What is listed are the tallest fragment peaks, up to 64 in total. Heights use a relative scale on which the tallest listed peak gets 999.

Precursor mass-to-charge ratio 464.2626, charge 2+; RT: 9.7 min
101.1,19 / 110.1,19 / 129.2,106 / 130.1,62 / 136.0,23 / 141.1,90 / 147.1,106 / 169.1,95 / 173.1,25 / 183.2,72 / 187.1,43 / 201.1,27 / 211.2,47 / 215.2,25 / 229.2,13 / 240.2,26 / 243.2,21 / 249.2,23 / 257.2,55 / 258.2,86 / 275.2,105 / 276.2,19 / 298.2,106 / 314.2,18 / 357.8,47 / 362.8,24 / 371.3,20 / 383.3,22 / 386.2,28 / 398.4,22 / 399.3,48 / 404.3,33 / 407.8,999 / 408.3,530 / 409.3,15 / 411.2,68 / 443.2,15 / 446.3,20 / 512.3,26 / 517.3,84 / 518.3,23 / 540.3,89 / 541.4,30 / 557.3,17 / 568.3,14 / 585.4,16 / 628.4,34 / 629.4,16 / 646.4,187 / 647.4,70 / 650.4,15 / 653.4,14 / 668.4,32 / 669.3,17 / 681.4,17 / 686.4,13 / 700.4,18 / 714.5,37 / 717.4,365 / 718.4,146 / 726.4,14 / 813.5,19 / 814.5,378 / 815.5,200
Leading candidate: IPAELEQK 99%
Formula: C41H70N10O14
Calculated monoisotopic mass: 926.5073 Da
Precursor mass error: +3.6 ppm
Bonds covered: 7 of 7
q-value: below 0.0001
Species: Nitrosopumilus maritimus
Precursor neutral mass: 926.511 Da
Residues whose order the peaks leave open: none
Peak assignments: 129.2 y1-H2O | 147.1 y1 | 183.2 a2 | 211.2 b2 | 257.2 y2-H2O | 258.2 y2-NH3 | 275.2 y2 | 383.3 a4 | 386.2 y3-H2O | 404.3 y3 | 407.8 y7^2 | 411.2 b4 | 517.3 y4 | 518.3 y4 13C | 628.4 y5-H2O | 646.4 y5 | 647.4 y5 13C | 653.4 b6 | 717.4 y6 | 718.4 y6 13C | 814.5 y7 | 815.5 y7 13C

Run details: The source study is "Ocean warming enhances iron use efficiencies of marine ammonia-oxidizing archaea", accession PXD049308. Sample from Nitrosopumilus maritimus SCM1. Conditions of this sample: strain: SCM1; material: whole cells; medium: trace metal clean medium with 1 mM ammonia. For digestion, trypsin was used. Instrument = Orbitrap Fusion. Expect fragment mass errors of up to 0.5 m/z.